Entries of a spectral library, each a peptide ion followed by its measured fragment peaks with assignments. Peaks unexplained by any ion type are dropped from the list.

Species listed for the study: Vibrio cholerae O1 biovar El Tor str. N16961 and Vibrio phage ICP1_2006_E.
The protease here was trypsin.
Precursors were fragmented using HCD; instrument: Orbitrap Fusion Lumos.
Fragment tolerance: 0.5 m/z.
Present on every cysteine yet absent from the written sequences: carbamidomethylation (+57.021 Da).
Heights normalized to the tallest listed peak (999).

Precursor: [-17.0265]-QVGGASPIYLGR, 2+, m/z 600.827
```
m/z=136.04, I=101 imm Y
m/z=157.04, I=138 y1-H2O
m/z=175.09, I=377 y1
m/z=183.09, I=608 a2
m/z=211.08, I=581 b2
m/z=215.06, I=150 y2-NH3
m/z=232.12, I=416 y2
m/z=240.09, I=250 a3
m/z=268.08, I=577 b3
m/z=297.08, I=344 a4
m/z=325.07, I=999 b4
m/z=328.14, I=97 y3-NH3
m/z=345.13, I=280 y3
m/z=359.87, I=179 y6^2
m/z=368.04, I=131 a5
m/z=396.16, I=146 b5
m/z=465.12, I=169 b6-H2O
m/z=483.06, I=157 b6
m/z=508.18, I=588 y4
m/z=621.21, I=228 y5
m/z=718.28, I=882 y6
m/z=805.35, I=344 y7
```
Match probability: 0.99

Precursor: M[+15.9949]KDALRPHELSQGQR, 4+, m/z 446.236
```
m/z=158.03, I=280 y1-NH3
m/z=175.12, I=737 y1
m/z=343.10, I=250 y3-NH3
m/z=360.10, I=983 y3
m/z=361.06, I=309 y3 M+1
m/z=391.15, I=187 b3
m/z=414.76, I=221 b7^2
m/z=483.36, I=341 b8^2
m/z=488.16, I=508 y4
m/z=558.15, I=273 b5-NH3 or y5-NH3
m/z=575.17, I=999 y5 or b5
```
Match probability: 0.98

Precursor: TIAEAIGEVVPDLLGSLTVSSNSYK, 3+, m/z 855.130
```
m/z=187.09, I=739 a2
m/z=215.08, I=218 b2
m/z=286.11, I=525 b3
m/z=397.15, I=476 y3
m/z=415.27, I=342 b4
m/z=468.16, I=456 b5-H2O
m/z=486.06, I=423 b5
m/z=494.07, I=232 y4-NH3
m/z=598.18, I=370 y5
m/z=599.12, I=447 b6
m/z=600.06, I=206 b6 M+1
m/z=667.16, I=227 y6-H2O
m/z=668.17, I=279 y6-NH3
m/z=685.12, I=999 y6
m/z=686.14, I=530 y6 M+1
m/z=767.29, I=217 b8-H2O or y7-NH3
m/z=784.29, I=370 y7
m/z=785.28, I=551 b8
m/z=884.38, I=267 b9
m/z=885.30, I=851 y8
m/z=886.24, I=332 y8 M+1
m/z=998.33, I=235 y9
m/z=1125.40, I=251 y11-NH3
m/z=1142.40, I=694 y11
```
Match probability: 0.99